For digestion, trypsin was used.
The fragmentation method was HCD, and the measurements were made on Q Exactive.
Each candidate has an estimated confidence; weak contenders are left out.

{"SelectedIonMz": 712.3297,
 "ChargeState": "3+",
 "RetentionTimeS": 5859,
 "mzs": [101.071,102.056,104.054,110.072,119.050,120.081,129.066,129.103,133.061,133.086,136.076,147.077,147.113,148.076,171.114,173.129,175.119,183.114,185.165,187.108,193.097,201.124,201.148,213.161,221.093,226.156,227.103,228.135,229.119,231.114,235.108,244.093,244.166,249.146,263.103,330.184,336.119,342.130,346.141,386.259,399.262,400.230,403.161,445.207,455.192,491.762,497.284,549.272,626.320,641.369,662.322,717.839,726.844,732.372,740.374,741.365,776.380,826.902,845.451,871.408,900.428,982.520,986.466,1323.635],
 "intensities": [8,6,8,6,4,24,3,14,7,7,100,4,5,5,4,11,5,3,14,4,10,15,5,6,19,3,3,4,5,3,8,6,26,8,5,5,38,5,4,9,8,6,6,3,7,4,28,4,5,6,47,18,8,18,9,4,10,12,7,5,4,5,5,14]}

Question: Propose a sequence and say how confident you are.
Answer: {"YGDFTVEPEDHISLC(+57.02)QPK": "very strong, 99%"}

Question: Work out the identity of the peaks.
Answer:
Imm-Y	136.08
y11 2+	662.32
b3	336.12
y2	244.17
Imm-F	120.08
b2	221.09
y6	732.37
y12-H2O 2+	717.84
int. TV	201.12
y1-H2O	129.10
y11	1323.64
y14 2+	826.90
int. TV-CO	173.13
a2	193.10
y13 2+	776.38
int. DF-CO	235.11
Imm-Q	101.07
y12 2+	726.84
y7	845.45
Imm-E	102.06
Imm-H	110.07
int. VE	229.12
y1	147.11
int. PED	342.13
y17 2+	986.47
y8	982.52
int. DF	263.10
y9 2+	549.27
y15 2+	900.43
y8 2+	491.76
y2-H2O	226.16
int. TV-H2O	183.11
int. EP	227.10
Another precursor seems to contribute: VINEQNISESKVALVYGQMNEPPGAR/4 at m/z 711.62, with y1 175.12, b2 213.16, y4 400.23, y5 497.28, y7 740.37, y8 871.41